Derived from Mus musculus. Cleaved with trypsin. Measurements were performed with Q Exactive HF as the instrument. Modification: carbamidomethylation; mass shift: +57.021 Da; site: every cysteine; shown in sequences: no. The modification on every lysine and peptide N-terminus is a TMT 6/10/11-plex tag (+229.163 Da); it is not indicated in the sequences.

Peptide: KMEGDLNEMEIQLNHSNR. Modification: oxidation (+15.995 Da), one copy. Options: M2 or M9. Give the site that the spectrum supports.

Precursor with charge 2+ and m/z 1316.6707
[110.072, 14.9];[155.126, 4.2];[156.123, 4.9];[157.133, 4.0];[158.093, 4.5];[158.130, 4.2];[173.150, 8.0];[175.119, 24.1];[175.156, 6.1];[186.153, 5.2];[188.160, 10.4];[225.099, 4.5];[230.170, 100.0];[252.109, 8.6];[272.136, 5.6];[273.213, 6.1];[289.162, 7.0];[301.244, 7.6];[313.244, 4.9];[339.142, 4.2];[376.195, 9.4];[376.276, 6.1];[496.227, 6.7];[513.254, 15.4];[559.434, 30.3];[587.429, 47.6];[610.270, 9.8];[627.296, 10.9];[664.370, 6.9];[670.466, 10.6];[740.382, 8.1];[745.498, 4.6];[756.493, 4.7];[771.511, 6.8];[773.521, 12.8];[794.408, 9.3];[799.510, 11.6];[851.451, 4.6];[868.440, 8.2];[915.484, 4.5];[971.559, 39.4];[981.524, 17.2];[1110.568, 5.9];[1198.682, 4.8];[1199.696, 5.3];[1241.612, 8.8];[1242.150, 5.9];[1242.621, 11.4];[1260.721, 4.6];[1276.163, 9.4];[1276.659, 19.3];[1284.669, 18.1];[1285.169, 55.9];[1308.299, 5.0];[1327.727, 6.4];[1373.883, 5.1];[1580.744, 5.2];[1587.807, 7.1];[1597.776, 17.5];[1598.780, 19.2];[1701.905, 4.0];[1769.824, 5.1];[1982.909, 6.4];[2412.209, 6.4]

The residue carrying it is M2: KM(+15.99)EGDLNEMEIQLNHSNR. Putting the modification on M2 matches y10 at 1241.612, y13 at 1597.776 and y15 at 1769.824; putting it on M9 does not.

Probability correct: 0.99
Fragment assignments:
y1	175.119
y2	289.162
y3	376.195
y4	513.254
y5	627.296
y6	740.382
y7	868.440
y8	981.524
y9	1110.568
y10	1241.612
y13	1597.776
y15	1769.824
b1	587.429
y1-NH3	158.093
y2-NH3	272.136
y4-NH3	496.227
y5-NH3	610.270
y13-NH3	1580.744
b2-CH4SO	670.466
b3-CH4SO	799.510
b5-CH4SO	971.559
b7-CH4SO	1198.682
b8-CH4SO	1327.727
b10-CH4SO	1587.807
a1	559.434
precursor-CH4SO(2+)	1284.669
int NHS	339.142
H immonium	110.072
tag ion	230.170
b7-CH4SO M+1	1199.696
y10 M+1	1242.621
y13 M+1	1598.780